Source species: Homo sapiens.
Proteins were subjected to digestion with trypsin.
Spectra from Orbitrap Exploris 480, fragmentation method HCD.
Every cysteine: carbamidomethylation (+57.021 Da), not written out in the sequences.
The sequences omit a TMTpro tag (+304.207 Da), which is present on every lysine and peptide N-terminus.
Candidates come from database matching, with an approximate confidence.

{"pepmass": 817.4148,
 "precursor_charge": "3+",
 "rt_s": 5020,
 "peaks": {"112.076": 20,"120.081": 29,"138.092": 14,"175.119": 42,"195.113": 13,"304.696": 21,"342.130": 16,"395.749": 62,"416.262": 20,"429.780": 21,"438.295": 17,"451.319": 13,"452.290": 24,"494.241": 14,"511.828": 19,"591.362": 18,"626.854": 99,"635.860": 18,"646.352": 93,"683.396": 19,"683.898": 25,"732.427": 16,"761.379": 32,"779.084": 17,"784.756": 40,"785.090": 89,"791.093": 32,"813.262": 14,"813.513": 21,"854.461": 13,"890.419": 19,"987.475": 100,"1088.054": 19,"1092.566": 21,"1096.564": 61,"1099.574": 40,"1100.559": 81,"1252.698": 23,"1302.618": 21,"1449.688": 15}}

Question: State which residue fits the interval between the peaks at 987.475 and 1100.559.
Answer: Subtraction gives 113.084, which matches the residue mass of leucine or isoleucine (L/I) (113.084).

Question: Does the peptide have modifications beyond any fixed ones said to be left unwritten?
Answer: Yes, it bears phosphorylation on S4.

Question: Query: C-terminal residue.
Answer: R = arginine.

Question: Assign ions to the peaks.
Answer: y1 = 175.12; y3 = 416.26; y5 = 646.35; y6 = 761.38; y7 = 890.42; y8 = 987.48; y8++ = 494.24; y9 = 1100.56; y11 = 1302.62; y12 = 1449.69; b2++ = 304.70; b2-NH3 = 591.36; b4-H3PO4++ = 395.75; b8-H3PO4 = 1252.70; b8-H3PO4++ = 626.85; b9-H3PO4++ = 683.40; precursor-H3PO4+++ = 784.76; int. PED = 342.13; immonium F = 120.08; b9-H3PO4++ isotope = 683.90; precursor-H3PO4+++ isotope = 785.09

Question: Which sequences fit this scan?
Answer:
1. FRLS(+79.97)LFSDLPEDTELQR (0.99)

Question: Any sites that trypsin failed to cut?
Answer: Cleavage did not occur after R2; the total is 1.